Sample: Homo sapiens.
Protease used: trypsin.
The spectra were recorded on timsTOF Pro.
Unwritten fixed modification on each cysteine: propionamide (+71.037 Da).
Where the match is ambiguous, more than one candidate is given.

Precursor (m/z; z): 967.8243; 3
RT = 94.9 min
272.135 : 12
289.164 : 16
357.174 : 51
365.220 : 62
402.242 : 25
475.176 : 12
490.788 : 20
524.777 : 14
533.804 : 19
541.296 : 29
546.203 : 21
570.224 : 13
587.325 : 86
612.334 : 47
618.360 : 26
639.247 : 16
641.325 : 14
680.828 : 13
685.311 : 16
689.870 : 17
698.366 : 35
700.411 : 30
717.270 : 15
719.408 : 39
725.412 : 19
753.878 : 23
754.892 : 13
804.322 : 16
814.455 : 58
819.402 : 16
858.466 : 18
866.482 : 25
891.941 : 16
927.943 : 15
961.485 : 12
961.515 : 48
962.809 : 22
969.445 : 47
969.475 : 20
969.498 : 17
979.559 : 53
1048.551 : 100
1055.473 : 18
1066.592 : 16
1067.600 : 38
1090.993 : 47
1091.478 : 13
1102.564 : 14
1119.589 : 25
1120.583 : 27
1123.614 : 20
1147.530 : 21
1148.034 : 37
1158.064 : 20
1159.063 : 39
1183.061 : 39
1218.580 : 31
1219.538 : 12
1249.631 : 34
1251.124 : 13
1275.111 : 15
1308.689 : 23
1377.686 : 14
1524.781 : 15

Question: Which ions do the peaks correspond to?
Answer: 289.164 (y2 +NR), 402.242 (y3 +I), 587.325 (y5 +NA), 700.411 (y6 +L), 814.455 (y7 +N), 961.515 (y8 +F), 1048.551 (y9 +S), 524.777 (y9(2+)), 1119.589 (y10 +A), 1377.686 (y12 +EE), 753.878 (y13(2+) +E), 365.220 (b4), 618.360 (b7 +PGV), 719.408 (b8 +T), 866.482 (b9 +F), 979.559 (b10 +L), 1066.592 (b11 +S), 1123.614 (b12 +G), 1308.689 (b14 +GQ), 1524.781 (b16 +SE), 272.135 (y2-17), 1102.564 (y10-17), 680.828 (y12-17(2+)), 1183.061 (y22-18(2+)), 1120.583 (y10 isotope)

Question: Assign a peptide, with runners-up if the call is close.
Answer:
- PPAVPGVTFLSGGQSEEEASFNLNAINR, 0.99

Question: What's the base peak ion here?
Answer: The ion y9 accounts for m/z 1048.551: the last 9 residues (SFNLNAINR), charge 1+.

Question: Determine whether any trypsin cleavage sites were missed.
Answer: No, none.

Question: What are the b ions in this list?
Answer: b4, b7, b8, b9, b10, b11, b12, b14 and b16.

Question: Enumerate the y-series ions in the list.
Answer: y2, y3, y5, y6, y7, y8, y9, y10, y12 and y13.